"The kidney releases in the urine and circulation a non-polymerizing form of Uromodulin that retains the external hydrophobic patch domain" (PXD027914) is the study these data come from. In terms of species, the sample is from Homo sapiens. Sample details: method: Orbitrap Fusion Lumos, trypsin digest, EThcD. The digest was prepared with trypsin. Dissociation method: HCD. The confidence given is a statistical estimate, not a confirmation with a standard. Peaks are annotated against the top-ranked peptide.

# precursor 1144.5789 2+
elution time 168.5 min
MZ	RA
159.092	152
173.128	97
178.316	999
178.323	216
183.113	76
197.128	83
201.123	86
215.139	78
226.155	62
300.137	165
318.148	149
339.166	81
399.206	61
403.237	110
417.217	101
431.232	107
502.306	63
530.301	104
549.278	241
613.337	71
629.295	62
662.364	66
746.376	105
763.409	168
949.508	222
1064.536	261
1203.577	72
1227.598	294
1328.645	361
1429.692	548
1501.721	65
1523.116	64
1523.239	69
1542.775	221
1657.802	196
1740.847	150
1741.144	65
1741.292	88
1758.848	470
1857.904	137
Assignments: 549.278 [y4], 662.364 [y5 +I], 763.409 [y6 +T], 949.508 [y8 +SV], 1064.536 [y9 +D], 1227.598 [y10 +Y], 1328.645 [y11 +T], 1429.692 [y12 +T], 1542.775 [y13 +L], 1657.802 [y14 +D], 1758.848 [y15 +T], 215.139 [b2 +LT], 318.148 [b3 +C], 431.232 [b4 +L], 530.301 [b5 +V], 746.376 [b7 +TD], 1740.847 [y15-18], 197.128 [b2-18], 300.137 [b3-18], 613.337 [b6-18], 403.237 [a4], 502.306 [a5], 173.128 [VT-28 internal], 183.113 [VT-18 internal], 201.123 [VT internal], 417.217 [TCLV internal], 159.092 [imm W]
First choice: LTCLVTDLTTYDSVTISWTR (secure, 99%)
Mods: none | Elemental formula: C101H162N24O34S | Precursor mass error: +1.2 ppm | Matched intensity: 70% | Backbone bonds with an ion: 14 of 19 | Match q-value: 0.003 | Order taken from the database: L1-T2, S13-V14, S17-R20